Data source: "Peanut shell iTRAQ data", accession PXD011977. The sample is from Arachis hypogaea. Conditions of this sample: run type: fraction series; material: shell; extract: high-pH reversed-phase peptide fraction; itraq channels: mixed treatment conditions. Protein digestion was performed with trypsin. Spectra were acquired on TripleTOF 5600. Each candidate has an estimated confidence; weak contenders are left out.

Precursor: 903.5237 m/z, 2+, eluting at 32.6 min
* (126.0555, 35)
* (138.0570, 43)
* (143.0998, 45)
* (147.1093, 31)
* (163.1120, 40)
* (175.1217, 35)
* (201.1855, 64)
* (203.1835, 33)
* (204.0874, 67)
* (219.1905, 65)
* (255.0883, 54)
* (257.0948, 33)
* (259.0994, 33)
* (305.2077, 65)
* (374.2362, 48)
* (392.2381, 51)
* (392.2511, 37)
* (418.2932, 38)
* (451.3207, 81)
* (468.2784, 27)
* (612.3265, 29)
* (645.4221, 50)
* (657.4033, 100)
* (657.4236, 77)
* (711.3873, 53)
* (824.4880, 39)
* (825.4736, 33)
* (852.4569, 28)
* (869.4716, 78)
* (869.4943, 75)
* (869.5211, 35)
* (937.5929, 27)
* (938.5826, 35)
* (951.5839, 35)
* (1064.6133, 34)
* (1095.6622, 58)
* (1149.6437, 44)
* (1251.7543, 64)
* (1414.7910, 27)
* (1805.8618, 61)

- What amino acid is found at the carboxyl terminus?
  Arginine [R].

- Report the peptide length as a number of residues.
  Residue count: 14.

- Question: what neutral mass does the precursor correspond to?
  The calculation (m/z − 1.00728) × 2 returns 1805.033 Da.

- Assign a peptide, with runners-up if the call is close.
  1. [iTRAQ8plex]-SYGVLIPDQGIALR - 99%

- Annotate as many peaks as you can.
  657.4033 [y6], 869.4943 [y8], 1251.7543 [y12], 1095.6622 [y10], 711.3873 [b4], 1149.6437 [b8], 824.4880 [b5], 392.2511 [b1], 175.1217 [y1], 612.3265 [b3], 852.4569 [y8-NH3], 1414.7910 [y13]

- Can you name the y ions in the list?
  y1, y6, y8, y10, y12 and y13.

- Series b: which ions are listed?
  b1, b3, b4, b5 and b8.

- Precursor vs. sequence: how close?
  That is an error of -1.4 ppm, since the calculated m/z is 903.5250.